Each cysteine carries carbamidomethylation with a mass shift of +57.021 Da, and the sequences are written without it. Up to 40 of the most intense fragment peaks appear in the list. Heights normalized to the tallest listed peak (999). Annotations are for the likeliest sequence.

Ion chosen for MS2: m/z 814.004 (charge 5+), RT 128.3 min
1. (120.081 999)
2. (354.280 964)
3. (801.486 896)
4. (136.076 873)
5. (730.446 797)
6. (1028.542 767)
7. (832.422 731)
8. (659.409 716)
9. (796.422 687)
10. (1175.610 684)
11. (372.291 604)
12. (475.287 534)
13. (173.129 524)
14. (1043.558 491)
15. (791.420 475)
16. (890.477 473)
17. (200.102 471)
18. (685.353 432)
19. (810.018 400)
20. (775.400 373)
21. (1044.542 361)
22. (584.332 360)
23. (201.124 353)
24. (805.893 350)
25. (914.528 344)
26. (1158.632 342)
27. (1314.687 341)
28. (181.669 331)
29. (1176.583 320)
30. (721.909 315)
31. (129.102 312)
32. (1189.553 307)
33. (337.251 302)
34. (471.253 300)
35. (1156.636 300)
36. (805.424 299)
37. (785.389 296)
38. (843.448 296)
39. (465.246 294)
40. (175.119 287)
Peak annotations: F immonium (120.081); y9 (801.486); Y immonium (136.076); y8 (730.446); b10 (1028.542); b8 (832.422); y7 (659.409); b11 (1175.610); y5 (475.287); int TV-28 (173.129); b7 (685.353); int TV (201.124); y12 (1158.632); y1-18 (129.102); b5 (471.253); y18-17^2 (843.448); b9^2 (465.246)
Top candidate: SGKPTVDFPVFPDYGEDVYYSVSSVATDELAAALTIGGK
How sure: 90%
Monoisotopic mass: 4064.9783 Da | Share of listed intensity explained: 51% | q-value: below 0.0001 | Protein: Polyribonucleotide nucleotidyltransferase (pnp, P9WI57)

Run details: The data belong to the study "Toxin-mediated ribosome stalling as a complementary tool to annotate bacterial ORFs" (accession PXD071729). The origin of the sample is Mycobacterium tuberculosis H37Rv. Digestion enzyme: trypsin. Data were collected on Orbitrap Eclipse.